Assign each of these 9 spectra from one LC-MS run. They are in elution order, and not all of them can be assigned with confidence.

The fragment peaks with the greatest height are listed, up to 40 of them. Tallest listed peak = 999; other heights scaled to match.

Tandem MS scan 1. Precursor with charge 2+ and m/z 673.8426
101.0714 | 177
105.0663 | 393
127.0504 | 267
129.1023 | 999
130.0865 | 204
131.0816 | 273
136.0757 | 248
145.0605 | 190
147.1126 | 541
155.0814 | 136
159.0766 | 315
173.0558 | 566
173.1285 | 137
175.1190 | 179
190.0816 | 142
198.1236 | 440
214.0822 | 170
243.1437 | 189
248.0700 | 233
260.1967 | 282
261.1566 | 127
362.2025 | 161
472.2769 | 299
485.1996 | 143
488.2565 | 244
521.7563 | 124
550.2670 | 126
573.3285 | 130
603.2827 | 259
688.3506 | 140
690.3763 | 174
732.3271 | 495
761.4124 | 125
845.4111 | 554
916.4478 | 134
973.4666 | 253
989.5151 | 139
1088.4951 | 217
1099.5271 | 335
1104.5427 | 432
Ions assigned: 147.1126 is y1 +K, 989.5151 is y8, 1104.5427 is y9 +D, 243.1437 is b2 +(cam)-GK, 129.1023 is y1-H2O, 130.0865 is y1-NH3, 101.0714 is imm(Q)
Assignment: (cam)-GKDETIEQLEK (prob. 20%); or GK(cam)DETIEQLEK (prob. 15%)

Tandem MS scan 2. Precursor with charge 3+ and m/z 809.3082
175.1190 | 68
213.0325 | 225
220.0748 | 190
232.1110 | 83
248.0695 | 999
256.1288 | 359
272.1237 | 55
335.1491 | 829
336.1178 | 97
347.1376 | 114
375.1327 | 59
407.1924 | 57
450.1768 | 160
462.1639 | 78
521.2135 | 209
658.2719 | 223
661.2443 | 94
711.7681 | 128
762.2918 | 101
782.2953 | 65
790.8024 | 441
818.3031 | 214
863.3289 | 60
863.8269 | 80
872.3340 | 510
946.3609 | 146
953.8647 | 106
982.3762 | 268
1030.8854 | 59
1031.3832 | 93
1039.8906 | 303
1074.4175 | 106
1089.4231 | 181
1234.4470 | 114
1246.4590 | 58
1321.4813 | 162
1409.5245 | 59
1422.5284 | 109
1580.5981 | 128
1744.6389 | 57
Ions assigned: 175.1190 is y1 +R, 335.1491 is y2 +C(cam), 450.1768 is y3 +D, 521.2135 is y4 +A, 658.2719 is y5 +H, 818.3031 is y6 +C(cam), 946.3609 is y7 +Q, 1074.4175 is y8 +Q, 1234.4470 is y9 +C(cam), 1321.4813 is y10 +S, 661.2443 is y10++, 1422.5284 is y11 +T, 711.7681 is y11++, 762.2918 is y12++ +T, 1580.5981 is y13 +G, 790.8024 is y13++, 872.3340 is y14++ +Y, 953.8647 is y15++ +Y, 982.3762 is y16++ +G, 1039.8906 is y17++ +D, 1089.4231 is y18++ +V, 248.0695 is b2 +SC(cam), 347.1376 is b3 +V, 462.1639 is b4 +D, 782.2953 is y13-NH3++, 863.3289 is y14-H2O++, 863.8269 is y14-NH3++, 1030.8854 is y17-H2O++, 1031.3832 is y17-NH3++, 220.0748 is a2, 272.1237 is internal VDG, 336.1178 is internal DGY, 375.1327 is internal C(cam)VD
Assignment: SC(cam)VDGYYGTTSC(cam)QQC(cam)HADC(cam)R selected as M+1 (prob. 99%)
Residues the ladder does not order: S1-C2

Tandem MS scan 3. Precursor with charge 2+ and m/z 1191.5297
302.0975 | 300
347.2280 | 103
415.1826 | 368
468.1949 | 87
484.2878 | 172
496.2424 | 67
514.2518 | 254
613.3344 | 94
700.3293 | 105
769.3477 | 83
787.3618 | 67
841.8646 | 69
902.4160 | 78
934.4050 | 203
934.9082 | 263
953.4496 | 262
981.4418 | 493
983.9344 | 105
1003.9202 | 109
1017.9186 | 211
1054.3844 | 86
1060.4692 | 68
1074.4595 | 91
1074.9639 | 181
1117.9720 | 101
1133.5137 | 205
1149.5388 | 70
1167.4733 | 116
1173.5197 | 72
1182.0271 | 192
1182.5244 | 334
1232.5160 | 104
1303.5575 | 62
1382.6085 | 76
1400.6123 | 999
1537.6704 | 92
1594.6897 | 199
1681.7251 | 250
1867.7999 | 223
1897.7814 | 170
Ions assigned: 347.2280 is y3 +LSK, 484.2878 is y4 +H, 613.3344 is y5 +E, 1232.5160 is y10, 1303.5575 is y11 +A, 1400.6123 is y12 +P, 1537.6704 is y13 +H, 1594.6897 is y14 +G, 1681.7251 is y15 +S, 1867.7999 is y16 +W, 934.4050 is y16++, 983.9344 is y17++ +V, 1133.5137 is y20++ +GEL, 302.0975 is b3 +DGE, 415.1826 is b4 +L, 514.2518 is b5 +V, 700.3293 is b6 +W, 787.3618 is b7 +S, 981.4418 is b9 +GH, 1149.5388 is b11 +PA, 1897.7814 is b17, 1017.9186 is b18++ +H, 1074.4595 is b19++ +L, 1117.9720 is b20++ +S, 1382.6085 is y12-H2O, 496.2424 is b5-H2O, 953.4496 is a9, 1182.0271 is parent-H2O++, 1182.5244 is parent-NH3++, 934.9082 is y16++ 13C, 1074.9639 is b19++ 13C
Assignment: DGELVWSGHPASNEC(cam)EEHLSK selected as M+1 (prob. 99%)
Source protein: FixW protein (GL50803_006289, A8BDV4); Protein's organism: Giardia intestinalis; Residues the ladder does not order: G2-E3, S12-E16

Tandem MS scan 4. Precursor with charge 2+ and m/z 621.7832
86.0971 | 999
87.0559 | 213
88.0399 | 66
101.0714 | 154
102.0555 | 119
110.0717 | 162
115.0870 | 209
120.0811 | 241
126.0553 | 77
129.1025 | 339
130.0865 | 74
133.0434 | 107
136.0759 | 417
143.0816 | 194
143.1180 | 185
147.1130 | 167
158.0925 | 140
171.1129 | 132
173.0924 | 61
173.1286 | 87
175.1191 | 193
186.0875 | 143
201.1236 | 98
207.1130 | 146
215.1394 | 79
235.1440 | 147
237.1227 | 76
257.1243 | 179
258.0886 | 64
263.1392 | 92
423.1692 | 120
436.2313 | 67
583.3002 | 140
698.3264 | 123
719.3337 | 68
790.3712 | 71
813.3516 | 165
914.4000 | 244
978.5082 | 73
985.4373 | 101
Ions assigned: 175.1191 is y1 +R, 436.2313 is y3 +FN, 583.3002 is y4 +F, 698.3264 is y5 +D, 813.3516 is y6 +D, 914.4000 is y7 +T, 985.4373 is y8 +A, 143.0816 is b2 +AA, 257.1243 is b3 +N, 158.0925 is y1-NH3, 115.0870 is a2, 87.0559 is imm(N), 88.0399 is imm(D), 120.0811 is imm(F)
Assignment: AANATDDFFNR selected as M+1 (prob. 99%)
Source protein: Uncharacterized protein (GL50803_0021474, A8BIN5); Protein's organism: Giardia intestinalis; Residues the ladder does not order: F9-N10

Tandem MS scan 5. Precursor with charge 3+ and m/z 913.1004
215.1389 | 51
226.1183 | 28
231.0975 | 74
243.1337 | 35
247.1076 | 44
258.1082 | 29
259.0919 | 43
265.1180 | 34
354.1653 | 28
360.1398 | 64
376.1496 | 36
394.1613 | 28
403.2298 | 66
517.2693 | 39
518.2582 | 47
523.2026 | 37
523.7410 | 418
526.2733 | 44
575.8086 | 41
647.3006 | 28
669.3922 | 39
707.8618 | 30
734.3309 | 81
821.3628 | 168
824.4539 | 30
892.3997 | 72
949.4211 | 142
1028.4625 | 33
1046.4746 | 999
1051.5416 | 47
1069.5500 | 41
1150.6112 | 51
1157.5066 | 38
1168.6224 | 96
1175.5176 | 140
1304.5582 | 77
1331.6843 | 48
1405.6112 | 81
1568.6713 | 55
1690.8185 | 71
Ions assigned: 403.2298 is y3 +LDR, 518.2582 is y4 +D, 647.3006 is y5 +E, 734.3309 is y6 +S, 821.3628 is y7 +S, 892.3997 is y8 +A, 949.4211 is y9 +G, 1046.4746 is y10 +P, 523.7410 is y10++, 1175.5176 is y11 +E, 1304.5582 is y12 +E, 1405.6112 is y13 +T, 1568.6713 is y14 +Y, 243.1337 is b2 +EL, 824.4539 is b7, 1069.5500 is b10 +GST, 1168.6224 is b11 +V, 1331.6843 is b12 +Y, 1690.8185 is b15 +TEE, 1028.4625 is y10-H2O, 1157.5066 is y11-H2O, 354.1653 is b3-H2O, 1051.5416 is b10-H2O, 526.2733 is b10-H2O++, 1150.6112 is b11-H2O, 575.8086 is b11-H2O++, 707.8618 is b13-H2O++, 215.1389 is a2, 226.1183 is internal PGA, 231.0975 is internal TE, 247.1076 is internal YT-H2O, 258.1082 is internal EQ, 259.0919 is internal EE, 265.1180 is internal YT, 360.1398 is internal TEE, 376.1496 is internal YTE-H2O, 394.1613 is internal YTE, 523.2026 is internal YTEE
Assignment: ELEQKPVGSTVYTEEPGASSEDLDR selected as M+1 (prob. 99%)
Source protein: Axoneme-associated protein GASP-180 (GL50803_0061565, A0A644EY22); Protein's organism: Giardia intestinalis; Residues the ladder does not order: E1-L2, E3-V7, G8-T10, L23-R25

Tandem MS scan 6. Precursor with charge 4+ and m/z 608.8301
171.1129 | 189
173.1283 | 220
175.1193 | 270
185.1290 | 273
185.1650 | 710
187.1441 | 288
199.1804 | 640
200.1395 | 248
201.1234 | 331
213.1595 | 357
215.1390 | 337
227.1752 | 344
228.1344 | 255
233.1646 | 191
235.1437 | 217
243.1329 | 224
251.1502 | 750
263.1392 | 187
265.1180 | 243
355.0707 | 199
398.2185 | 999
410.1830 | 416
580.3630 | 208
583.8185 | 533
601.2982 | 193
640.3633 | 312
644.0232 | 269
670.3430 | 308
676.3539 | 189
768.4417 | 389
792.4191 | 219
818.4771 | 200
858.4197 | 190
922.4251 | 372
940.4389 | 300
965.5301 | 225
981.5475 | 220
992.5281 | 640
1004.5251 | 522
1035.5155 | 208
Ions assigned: 768.4417 is y7, 981.5475 is y9 +NV, 583.8185 is y11++ +GQ, 640.3633 is y12++ +I, 185.1290 is b2 +LA, 940.4389 is b9, 922.4251 is b9-H2O, 1035.5155 is b10-H2O
Assignment: LASLHDESSIVIGQNVSLHGQVK selected as M+1 (prob. 90%)
Residues the ladder does not order: L1-A2, S3-S9, I10-V11, G13-Q14, N15-V16, S17-K23

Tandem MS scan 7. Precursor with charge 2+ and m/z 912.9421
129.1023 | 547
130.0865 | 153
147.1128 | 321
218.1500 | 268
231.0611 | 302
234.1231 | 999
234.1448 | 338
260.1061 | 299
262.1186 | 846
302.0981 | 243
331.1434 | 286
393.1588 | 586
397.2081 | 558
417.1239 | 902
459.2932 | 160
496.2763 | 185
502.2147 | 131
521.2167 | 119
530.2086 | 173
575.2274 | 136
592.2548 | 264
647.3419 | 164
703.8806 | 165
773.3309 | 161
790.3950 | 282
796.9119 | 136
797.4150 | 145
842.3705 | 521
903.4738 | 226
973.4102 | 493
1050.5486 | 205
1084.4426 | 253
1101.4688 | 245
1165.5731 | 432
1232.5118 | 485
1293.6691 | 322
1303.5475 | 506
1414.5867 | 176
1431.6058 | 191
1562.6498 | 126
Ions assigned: 147.1128 is y1 +K, 218.1500 is y2 +A, 459.2932 is y4 +QL, 790.3950 is y7 +SED, 903.4738 is y8 +L, 1050.5486 is y9 +F, 1165.5731 is y10 +D, 1293.6691 is y11 +K, 647.3419 is y11++, 703.8806 is y12++ +I, 796.9119 is y14++ +AD, 231.0611 is b2 +DD, 302.0981 is b3 +A, 417.1239 is b4 +D, 530.2086 is b5 +I, 773.3309 is b7 +KD, 129.1023 is y1-H2O, 130.0865 is y1-NH3, 502.2147 is a5, 797.4150 is y14++ 13C
Assignment: DDADIKDFLSEDQLAK selected as M+2 (prob. 99%)
Source protein: pyruvate dehydrogenase (NADP(+)) (GL50803_00114609, E2RTZ1); Protein's organism: Giardia intestinalis; Residues the ladder does not order: S10-D12, Q13-L14

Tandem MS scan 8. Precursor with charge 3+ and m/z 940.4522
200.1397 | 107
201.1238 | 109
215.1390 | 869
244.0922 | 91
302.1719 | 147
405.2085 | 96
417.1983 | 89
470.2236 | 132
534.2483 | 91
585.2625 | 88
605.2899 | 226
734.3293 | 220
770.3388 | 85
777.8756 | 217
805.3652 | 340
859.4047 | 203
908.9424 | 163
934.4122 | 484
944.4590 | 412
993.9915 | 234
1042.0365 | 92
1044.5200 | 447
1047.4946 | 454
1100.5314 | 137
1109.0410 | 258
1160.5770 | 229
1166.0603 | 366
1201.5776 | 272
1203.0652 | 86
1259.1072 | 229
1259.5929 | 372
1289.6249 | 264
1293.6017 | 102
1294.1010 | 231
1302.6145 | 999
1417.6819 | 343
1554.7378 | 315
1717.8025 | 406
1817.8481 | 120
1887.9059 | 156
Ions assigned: 405.2085 is y3 +TER, 534.2483 is y4 +E, 605.2899 is y5 +A, 734.3293 is y6 +E, 805.3652 is y7 +A, 934.4122 is y8 +E, 1047.4946 is y9 +I, 1160.5770 is y10 +I, 1289.6249 is y11 +E, 1417.6819 is y12 +Q, 1554.7378 is y13 +H, 777.8756 is y13++, 1717.8025 is y14 +Y, 859.4047 is y14++, 908.9424 is y15++ +V, 1887.9059 is y16 +A, 944.4590 is y16++, 993.9915 is y17++ +V, 1044.5200 is y18++ +T, 1109.0410 is y19++ +E, 1166.0603 is y20++ +N, 1201.5776 is y21++ +A, 1302.6145 is y23++ +SD, 215.1390 is b2 +TL, 302.1719 is b3 +S, 417.1983 is b4 +D, 1100.5314 is y19-NH3++, 1293.6017 is y23-H2O++, 1294.1010 is y23-NH3++, 470.2236 is b5-H2O, 201.1238 is internal LS, 244.0922 is internal NE
Assignment: TLSDANETVAVYHQEIIEAEAETER selected as M+1 (prob. 99%)
Source protein: Coiled-coil protein (GL50803_0015591, A0A644F565); Protein's organism: Giardia intestinalis; Residues the ladder does not order: T1-L2, T23-R25

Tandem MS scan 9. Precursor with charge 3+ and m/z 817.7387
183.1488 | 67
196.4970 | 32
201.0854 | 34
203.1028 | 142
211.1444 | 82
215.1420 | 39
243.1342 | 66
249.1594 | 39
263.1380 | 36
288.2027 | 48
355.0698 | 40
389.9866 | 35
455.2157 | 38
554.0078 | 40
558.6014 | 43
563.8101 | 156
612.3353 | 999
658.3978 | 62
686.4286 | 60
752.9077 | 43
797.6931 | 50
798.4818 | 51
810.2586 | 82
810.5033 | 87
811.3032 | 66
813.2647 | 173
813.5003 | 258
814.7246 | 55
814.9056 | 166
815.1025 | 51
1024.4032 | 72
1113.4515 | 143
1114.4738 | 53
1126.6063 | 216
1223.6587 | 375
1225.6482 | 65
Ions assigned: 1126.6063 is y10, 563.8101 is y10++, 1223.6587 is y11 +P, 612.3353 is y11++, 211.1444 is b2 +IP, 1113.4515 is b10, 1024.4032 is b9-H2O, 183.1488 is a2, 201.0854 is internal EA, 243.1342 is internal IE, 455.2157 is internal PEDI
Assignment: IPDYYDMGSALPPEDIEAILAR selected as M+2 (prob. 60%)

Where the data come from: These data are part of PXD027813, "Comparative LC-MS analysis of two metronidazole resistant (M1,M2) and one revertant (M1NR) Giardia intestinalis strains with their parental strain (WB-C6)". This one is from Giardia lamblia ATCC 50803. Digestion enzyme: trypsin. Instrument and fragmentation method: Q Exactive Plus, HCD.